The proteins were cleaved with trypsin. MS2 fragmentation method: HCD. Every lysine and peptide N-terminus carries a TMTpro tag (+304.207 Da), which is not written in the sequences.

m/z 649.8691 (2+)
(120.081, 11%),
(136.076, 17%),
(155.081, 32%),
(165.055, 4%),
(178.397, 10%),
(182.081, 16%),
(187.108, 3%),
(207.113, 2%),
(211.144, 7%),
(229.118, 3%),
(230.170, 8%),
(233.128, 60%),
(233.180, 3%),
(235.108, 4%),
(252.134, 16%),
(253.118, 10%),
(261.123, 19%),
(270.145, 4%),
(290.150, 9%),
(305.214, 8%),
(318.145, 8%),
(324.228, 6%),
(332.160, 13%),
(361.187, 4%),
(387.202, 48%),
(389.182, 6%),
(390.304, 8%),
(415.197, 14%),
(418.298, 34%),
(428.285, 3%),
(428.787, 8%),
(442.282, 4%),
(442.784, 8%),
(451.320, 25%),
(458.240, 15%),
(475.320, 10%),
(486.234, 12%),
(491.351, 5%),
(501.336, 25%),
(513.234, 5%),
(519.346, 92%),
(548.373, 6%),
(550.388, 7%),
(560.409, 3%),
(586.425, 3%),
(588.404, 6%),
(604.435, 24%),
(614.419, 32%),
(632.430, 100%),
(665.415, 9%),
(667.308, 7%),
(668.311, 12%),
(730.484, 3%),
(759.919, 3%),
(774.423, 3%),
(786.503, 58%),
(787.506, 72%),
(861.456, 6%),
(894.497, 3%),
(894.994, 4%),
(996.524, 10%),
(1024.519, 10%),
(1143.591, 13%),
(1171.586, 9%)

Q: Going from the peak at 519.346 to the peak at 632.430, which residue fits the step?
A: For a gap of 113.084, the match is leucine or isoleucine (L/I), with residue mass 113.084.

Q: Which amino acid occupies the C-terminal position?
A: Y = tyrosine.

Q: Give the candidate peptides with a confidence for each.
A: LTIPGPYAY
Posterior probability: 99%

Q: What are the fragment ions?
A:
182.081,y1 +Y
253.118,y2 +A
513.234,y4 +PY
667.308,y6 +PG
418.298,b1 +L
519.346,b2 +T
632.430,b3 +I
786.503,b5 +PG
235.108,y2-H2O
501.336,b2-H2O
614.419,b3-H2O
390.304,a1
491.351,a2
604.435,a3
155.081,internal PG
211.144,internal IP
233.128,internal PY-CO
252.134,internal PGP
261.123,internal PY
318.145,internal GPY
332.160,internal PYA
389.182,internal GPYA
415.197,internal PGPY
486.234,internal PGPYA
136.076,Imm-Y
305.214,cleaved tag

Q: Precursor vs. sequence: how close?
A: Calculation gives m/z 649.8694, hence an error of -0.5 ppm.

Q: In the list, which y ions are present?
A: y1, y2, y4 and y6.

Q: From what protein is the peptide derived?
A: FK506-binding protein 1 (FPR1, P20081), residues 81 to 89.